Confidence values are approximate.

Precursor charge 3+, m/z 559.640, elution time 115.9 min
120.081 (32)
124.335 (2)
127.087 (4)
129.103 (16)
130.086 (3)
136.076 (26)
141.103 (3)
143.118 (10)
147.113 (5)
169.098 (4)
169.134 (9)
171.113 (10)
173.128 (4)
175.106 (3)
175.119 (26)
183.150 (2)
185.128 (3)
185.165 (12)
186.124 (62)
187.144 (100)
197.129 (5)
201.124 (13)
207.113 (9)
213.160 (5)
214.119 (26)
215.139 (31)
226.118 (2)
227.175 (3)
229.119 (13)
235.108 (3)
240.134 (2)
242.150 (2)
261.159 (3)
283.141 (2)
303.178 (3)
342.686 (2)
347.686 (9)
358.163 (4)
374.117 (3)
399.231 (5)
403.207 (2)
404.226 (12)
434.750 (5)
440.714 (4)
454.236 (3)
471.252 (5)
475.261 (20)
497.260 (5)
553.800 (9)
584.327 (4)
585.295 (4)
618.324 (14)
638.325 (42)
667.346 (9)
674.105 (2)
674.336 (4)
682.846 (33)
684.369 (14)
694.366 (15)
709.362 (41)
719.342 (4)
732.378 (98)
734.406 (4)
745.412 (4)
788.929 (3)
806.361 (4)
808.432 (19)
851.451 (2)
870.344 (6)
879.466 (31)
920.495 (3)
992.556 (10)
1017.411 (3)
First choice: NVSLGNVLAVAYATQR via the M+1 peak 90%
Modified residues: none
Calculated mass: 1674.9053 Da
Bonds covered: 12 of 15
Source protein: Dipeptidyl peptidase 3 (DPP3, Q9NY33)
Position in protein: 406-421
Species: Homo sapiens
Neutral mass: 1675.898 Da (M+1 peak)
Order not shown by the fragments: N1-V2, S3-G5
Assigned peaks:
m/z 175.12: y1 +R
m/z 303.18: y2 +Q
m/z 404.23: y3 +T
m/z 475.26: y4 +A
m/z 638.33: y5 +Y
m/z 709.36: y6 +A
m/z 808.43: y7 +V
m/z 879.47: y8 +A
m/z 992.56: y9 +L
m/z 214.12: b2 +NV
m/z 471.25: b5 +SLG
m/z 585.30: b6 +N
m/z 684.37: b7 +V
m/z 283.14: b3-H2O
m/z 667.35: b7-NH3
m/z 186.12: a2
m/z 242.15: internal AVA
m/z 136.08: immonium Y

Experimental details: Derived from Homo sapiens. Digest: trypsin. For these spectra the fragmentation method was HCD.